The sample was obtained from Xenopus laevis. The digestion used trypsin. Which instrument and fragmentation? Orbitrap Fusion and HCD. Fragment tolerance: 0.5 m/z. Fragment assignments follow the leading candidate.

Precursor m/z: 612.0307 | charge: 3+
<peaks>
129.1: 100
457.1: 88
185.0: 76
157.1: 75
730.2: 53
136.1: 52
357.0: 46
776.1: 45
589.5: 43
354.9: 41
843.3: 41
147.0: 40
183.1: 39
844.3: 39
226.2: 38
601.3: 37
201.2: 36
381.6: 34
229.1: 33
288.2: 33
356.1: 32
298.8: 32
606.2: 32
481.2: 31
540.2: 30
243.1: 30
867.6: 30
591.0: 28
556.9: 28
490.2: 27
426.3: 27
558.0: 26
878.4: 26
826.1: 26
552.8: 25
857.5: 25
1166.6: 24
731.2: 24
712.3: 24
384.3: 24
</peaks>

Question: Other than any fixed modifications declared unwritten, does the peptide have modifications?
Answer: Nope.

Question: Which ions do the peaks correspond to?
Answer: 147.0 (y1) | 457.1 (y5) | 229.1 (y5^2) | 601.3 (y7) | 730.2 (y8) | 843.3 (y9) | 1166.6 (y12) | 185.0 (b2) | 540.2 (b5) | 878.4 (b8) | 552.8 (b10^2) | 129.1 (y1-18) | 712.3 (y8-18) | 157.1 (a2 or b3^2) | 426.3 (b4 or y13-18^3) | 606.2 (precursor-18^3) | 731.2 (y8 M+1)

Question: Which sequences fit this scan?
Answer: ALQLNKPIILEGSPGVGK
Confidence: 99%
Next best: -

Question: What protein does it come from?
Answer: Midasin (XELAEV_18027277mg, A0A974HJW6), residues 1788 to 1805.

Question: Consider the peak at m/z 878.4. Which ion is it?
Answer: m/z 878.4 is b8: the first 8 residues (ALQLNKPI), charge 1+.

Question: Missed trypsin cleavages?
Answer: None.